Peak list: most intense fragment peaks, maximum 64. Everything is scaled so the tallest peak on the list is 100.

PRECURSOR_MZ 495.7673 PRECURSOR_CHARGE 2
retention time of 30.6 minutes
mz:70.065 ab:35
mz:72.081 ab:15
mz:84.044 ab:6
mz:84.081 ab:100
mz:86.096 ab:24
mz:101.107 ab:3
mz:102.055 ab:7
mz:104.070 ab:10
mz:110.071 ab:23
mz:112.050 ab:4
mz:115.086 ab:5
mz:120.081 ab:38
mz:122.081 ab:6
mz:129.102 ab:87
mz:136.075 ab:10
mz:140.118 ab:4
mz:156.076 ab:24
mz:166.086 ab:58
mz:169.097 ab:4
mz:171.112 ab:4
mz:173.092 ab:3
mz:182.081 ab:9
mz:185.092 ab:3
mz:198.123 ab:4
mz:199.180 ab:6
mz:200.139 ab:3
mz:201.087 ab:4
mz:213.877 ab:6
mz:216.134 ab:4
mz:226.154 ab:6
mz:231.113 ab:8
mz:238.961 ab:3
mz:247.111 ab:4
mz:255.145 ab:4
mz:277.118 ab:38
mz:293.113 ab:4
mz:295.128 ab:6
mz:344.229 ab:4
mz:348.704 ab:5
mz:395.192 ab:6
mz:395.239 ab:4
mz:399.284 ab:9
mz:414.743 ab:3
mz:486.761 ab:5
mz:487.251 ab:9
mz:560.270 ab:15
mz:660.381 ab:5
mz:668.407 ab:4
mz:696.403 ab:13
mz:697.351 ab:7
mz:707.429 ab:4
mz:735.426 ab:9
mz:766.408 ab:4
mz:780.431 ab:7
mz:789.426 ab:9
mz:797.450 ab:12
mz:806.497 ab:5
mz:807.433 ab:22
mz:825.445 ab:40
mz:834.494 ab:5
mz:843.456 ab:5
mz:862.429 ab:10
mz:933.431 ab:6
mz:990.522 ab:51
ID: KSKSPPAEF
Est. probability: 0.99
Theoretical neutral mass: 989.5182 Da
Intensity explained: 58%
Cleavages seen: 6 of 8
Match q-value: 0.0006
Taxon: Homo sapiens
Identified fragments: y1 +F = 166.09, y2 +E = 295.13, y5 +PPA = 560.27, y8 +SKS = 862.43, b2 +KS = 216.13, b3 +K = 344.23, b7 = 696.40, b7++ = 348.70, b8 +E = 825.45, y2-H2O = 277.12, b2-H2O = 198.12, b8-H2O = 807.43, a1 = 101.11, a7 = 668.41, a8 = 797.45, precursor-H2O++ = 486.76, precursor-NH3++ = 487.25, precursor = 990.52, internal PPAE = 395.19, imm P = 70.07, imm E-H2O = 84.04, imm K-NH3 = 84.08, imm E = 102.06, imm F = 120.08

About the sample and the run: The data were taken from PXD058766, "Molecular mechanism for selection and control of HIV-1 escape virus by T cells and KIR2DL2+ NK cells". Species in the dataset: Homo sapiens and Human immunodeficiency virus 1. Experimental condition: strain: CD4.221-C*12:02; material: B lymphoblastoid cells; treatment: HIV-1 NL4-3 infection; genotype: virus wild type; time: 3 days post infection; extract: HLA class I peptides (W6/32 immunoprecipitation); fraction: odd fraction pool. The samples were not digested with a protease. Tandem mass spectra were obtained on Q Exactive HF.